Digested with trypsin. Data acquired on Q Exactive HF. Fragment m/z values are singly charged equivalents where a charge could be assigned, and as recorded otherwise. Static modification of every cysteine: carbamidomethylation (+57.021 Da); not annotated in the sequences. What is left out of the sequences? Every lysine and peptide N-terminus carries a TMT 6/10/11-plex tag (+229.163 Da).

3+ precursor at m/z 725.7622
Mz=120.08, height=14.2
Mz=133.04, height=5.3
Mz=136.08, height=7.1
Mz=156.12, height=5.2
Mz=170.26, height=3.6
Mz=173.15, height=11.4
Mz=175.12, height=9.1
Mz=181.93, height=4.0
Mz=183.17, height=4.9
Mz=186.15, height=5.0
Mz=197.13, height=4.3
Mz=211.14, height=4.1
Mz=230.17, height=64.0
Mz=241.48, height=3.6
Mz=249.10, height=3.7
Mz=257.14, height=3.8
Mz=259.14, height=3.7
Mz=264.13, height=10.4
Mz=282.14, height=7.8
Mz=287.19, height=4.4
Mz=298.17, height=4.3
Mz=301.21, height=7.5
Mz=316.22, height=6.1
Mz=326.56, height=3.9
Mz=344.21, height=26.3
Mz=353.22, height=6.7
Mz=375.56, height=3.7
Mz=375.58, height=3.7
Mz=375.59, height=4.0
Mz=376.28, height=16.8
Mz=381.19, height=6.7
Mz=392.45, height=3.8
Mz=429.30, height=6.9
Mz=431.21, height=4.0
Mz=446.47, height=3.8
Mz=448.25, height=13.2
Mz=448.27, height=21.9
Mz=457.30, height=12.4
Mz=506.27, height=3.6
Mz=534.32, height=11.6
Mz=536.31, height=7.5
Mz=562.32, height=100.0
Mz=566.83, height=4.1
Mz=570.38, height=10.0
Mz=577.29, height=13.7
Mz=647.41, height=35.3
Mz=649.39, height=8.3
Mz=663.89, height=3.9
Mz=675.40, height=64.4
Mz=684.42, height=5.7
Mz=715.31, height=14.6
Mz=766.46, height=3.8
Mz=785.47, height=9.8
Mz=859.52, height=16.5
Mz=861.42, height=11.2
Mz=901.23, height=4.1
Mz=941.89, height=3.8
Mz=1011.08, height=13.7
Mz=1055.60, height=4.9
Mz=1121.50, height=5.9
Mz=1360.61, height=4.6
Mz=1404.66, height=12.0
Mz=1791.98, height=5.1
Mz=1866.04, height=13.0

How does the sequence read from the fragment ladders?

A precursor at m/z 725.7622 with charge 3+ means a neutral mass of 2174.265 Da.

For the y series, read from the C-terminus and start from water plus a proton (19.018):
y1 376.28: +357.26 = K(+229.16)
y2 536.31: +160.03 = C(+57.02)
y3 649.39: +113.08 = L/I
y5 859.52: +210.13 = tentatively L/I + P, order unknown
What remains between the final y ion and the whole peptide (MH+)? 1315.75 = a gap, not read here

b ladder (N-terminus first), start = proton (1.007):
b1 344.21: +343.20 = N with the terminal +229.16
b2 457.30: +113.09 = L/I
b3 570.38: +113.08 = L/I
b? 684.42: +114.04 = a gap consistent with N, or G + G
b? 785.47: +101.05 = T

From b 785.47, y 859.52 and the neutral mass: 531.29 = a gap, not read here

Sequence with mass gaps: NLL[114.04]T[531.29][210.13]LCK. Mass does not tell L from I, so L stands for either.

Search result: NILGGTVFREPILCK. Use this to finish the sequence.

114.04 = GG (calculated 114.043)
531.29 = VFRE (calculated 531.281)
210.13 = PI (calculated 210.137)
Total: 2174.265 Da calculated, 2174.265 Da from the precursor.

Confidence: near certain, 99%
Marked peaks: 120.08 imm F, 133.04 imm C(cam), 230.17 tag ion, 316.22 a1, 344.21 b1, 376.28 y1, 429.30 a2, 457.30 b2, 536.31 y2, 570.38 b3, 649.39 y3, 684.42 b5, 785.47 b6, 859.52 y5